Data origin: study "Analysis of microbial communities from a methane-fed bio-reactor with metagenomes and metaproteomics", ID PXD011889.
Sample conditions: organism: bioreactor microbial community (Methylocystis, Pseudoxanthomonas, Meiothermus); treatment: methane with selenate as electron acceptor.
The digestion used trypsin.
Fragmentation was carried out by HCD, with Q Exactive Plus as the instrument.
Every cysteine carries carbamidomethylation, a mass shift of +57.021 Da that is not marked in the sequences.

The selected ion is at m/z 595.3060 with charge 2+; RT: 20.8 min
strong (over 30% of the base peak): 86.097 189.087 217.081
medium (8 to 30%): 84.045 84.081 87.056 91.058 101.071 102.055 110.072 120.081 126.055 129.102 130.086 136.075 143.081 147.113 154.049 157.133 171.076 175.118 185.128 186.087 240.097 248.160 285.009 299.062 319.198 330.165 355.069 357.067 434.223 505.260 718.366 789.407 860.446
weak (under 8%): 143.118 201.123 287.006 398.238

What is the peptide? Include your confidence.
  SELAANVADATK, 99%

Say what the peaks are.
217.08 = b2, 86.10 = Imm-L/I, 189.09 = a2, 84.08 = Imm-K-NH3, 129.10 = y1-H2O, 330.17 = b3, 505.26 = y5, 860.45 = y9, 789.41 = y8, 147.11 = y1, 185.13 = int. LA, 319.20 = y3, 102.06 = Imm-E, 157.13 = int. LA-CO, 84.05 = Imm-E-H2O, 130.09 = y1-NH3, 718.37 = y7, 186.09 = int. AN, 434.22 = y4, 143.08 = int. AA, 87.06 = Imm-N, 248.16 = y2

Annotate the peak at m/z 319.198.
The peak at m/z 319.198 belongs to y3, i.e. the last 3 residues (ATK), charge 1+.

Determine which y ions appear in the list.
y1, y2, y3, y4, y5, y7, y8 and y9.

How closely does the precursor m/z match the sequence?
The m/z should be 595.3066 in theory, so the error is -1.0 ppm.

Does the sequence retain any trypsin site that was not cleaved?
No, none.